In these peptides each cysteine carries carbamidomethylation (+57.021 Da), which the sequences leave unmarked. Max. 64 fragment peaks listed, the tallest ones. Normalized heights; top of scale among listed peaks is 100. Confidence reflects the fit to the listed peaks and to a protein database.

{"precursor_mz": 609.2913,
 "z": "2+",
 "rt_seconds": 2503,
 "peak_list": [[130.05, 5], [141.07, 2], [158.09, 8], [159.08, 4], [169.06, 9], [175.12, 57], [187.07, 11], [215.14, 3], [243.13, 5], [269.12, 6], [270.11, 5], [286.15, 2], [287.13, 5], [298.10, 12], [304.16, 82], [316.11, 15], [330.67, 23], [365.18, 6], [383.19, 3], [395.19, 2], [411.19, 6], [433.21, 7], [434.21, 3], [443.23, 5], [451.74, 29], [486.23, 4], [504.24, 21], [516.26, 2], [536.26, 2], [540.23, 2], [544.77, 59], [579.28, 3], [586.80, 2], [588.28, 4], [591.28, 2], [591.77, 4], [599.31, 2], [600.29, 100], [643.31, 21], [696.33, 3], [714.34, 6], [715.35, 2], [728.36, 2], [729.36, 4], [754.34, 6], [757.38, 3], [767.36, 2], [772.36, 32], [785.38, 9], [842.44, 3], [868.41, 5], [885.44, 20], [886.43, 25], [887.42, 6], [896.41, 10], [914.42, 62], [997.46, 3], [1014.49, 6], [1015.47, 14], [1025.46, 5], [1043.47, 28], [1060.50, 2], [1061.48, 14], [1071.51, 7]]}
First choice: EGELERAEER (99%)
Molecular formula: C48H80N16O21
Precursor mass error: -0.3 ppm
Intensity explained: 88%
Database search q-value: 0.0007
Source protein: Tropomyosin alpha-4 chain (TPM4, P67936)
Peak assignments: 600.29 precursor-H2O 2+, 304.16 y2, 914.42 b8, 544.77 y9 2+, 175.12 y1, 772.36 y6-NH3, 451.74 y7 2+, 1043.47 b9, 886.43 a8, 330.67 y5 2+, 504.24 y4, 643.31 y5-NH3, 885.44 y7-NH3, 316.11 b3, 1015.47 a9, 298.10 b3-H2O, 187.07 b2, 896.41 b8-H2O, 169.06 b2-H2O, 785.38 b7, 158.09 y1-NH3, 433.21 y3, 1071.51 y9-NH3, 714.34 b6, 411.19 b4-H2O, 1014.49 y8-NH3, 287.13 y2-NH3, 1025.46 b9-H2O, 443.23 y7-NH3 2+, 243.13 internal-EL, 486.23 y4-H2O, 159.08 a2, 215.14 internal-EL-CO, 696.33 b6-H2O, 767.36 b7-H2O, 516.26 y8 2+, 286.15 y2-H2O, 540.23 b5-H2O, 395.19 y6 2+, 536.26 y9-NH3 2+

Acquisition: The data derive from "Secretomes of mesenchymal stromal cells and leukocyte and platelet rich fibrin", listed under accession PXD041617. The sample was prepared from Homo sapiens. Sample details: material: L-PRF conditioned medium; extract: conditioned medium, 3 kDa ultrafiltration. The proteins were cleaved with trypsin. Instrument: LTQ Orbitrap Elite, HCD.